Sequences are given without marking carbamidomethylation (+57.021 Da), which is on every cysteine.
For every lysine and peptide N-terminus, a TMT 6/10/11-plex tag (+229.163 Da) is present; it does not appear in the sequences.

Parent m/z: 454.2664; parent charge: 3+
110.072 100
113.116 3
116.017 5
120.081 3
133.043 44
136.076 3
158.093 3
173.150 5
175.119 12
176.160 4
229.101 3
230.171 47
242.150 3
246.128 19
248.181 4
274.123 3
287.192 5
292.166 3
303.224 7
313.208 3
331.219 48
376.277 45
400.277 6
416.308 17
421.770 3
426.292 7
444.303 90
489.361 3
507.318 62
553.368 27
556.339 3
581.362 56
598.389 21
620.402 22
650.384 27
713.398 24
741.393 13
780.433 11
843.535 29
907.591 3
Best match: TLHCLMK (prob. 0.99)
Monoisotopic mass: 1359.7772 Da | Precursor mass error: +0.1 ppm | Intensity explained: 81% | Cleavages seen: 6 of 6 | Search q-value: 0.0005 | From protein: Golgi apparatus protein 1 (GLG1, Q92896) | Residues: 461-467 | Measured neutral mass: 1359.777 Da | Residues whose order the peaks leave open: none
Assigned peaks:
imm. H: 110.072
imm. C(cam): 133.043
cleaved tag: 230.171
internal-CL-CO: 246.128
internal-CL: 274.123
a1: 303.224
b1: 331.219
y1: 376.277
a2: 416.308
b2-H2O: 426.292
b2: 444.303
y2: 507.318
a3: 553.368
b3: 581.362
y3: 620.402
a4: 713.398
b4: 741.393
y4: 780.433

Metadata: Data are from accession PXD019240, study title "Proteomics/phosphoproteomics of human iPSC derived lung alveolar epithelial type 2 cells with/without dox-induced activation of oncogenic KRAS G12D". Species: Homo sapiens. Sample conditions: strain: iPSC line with NKX2-1 GFP and SFTPC tdTomato reporters; material: iPSC-derived alveolar epithelial type 2 cells; genotype: doxycycline-inducible KRAS G12D in AAVS1; extract: whole proteome; tmt mix: doxycycline vs vehicle. Cleaved with trypsin. Note that the instrument was Q Exactive HF-X. Charge deconvolution was applied to those fragments whose charge was readable.